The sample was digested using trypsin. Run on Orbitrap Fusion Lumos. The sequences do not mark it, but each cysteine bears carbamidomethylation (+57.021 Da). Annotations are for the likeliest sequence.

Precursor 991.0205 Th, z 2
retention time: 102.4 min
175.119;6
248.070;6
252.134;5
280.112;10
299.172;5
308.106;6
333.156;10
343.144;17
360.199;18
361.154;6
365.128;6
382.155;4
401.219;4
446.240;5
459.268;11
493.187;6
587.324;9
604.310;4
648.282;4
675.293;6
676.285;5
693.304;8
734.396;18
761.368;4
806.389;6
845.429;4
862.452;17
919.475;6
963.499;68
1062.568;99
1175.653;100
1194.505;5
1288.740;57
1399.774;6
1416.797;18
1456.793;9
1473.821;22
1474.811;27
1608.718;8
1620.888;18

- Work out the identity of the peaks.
  175.119 → y1
248.070 → int. SC
280.112 → int. CF-CO
299.172 → int. GQL
308.106 → int. CF
333.156 → a3
343.144 → b3-H2O
360.199 → y4
361.154 → b3
365.128 → int. CFG
446.240 → int. FGQL
459.268 → y5
493.187 → int. CFGQ
587.324 → y6
675.293 → b6-H2O
693.304 → b6
734.396 → y7
806.389 → b7
845.429 → y8-NH3
862.452 → y8
919.475 → b8
963.499 → y9
1062.568 → y10
1175.653 → y11
1288.740 → y12
1399.774 → y13-NH3
1416.797 → y13
1456.793 → y14-NH3
1473.821 → y14
1620.888 → y15

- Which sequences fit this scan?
  LSCFGQLIVTQFQVGAGR
Chance of being right: 99%

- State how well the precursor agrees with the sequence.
  m/z calculated: 991.0198. Resulting error: +0.7 ppm.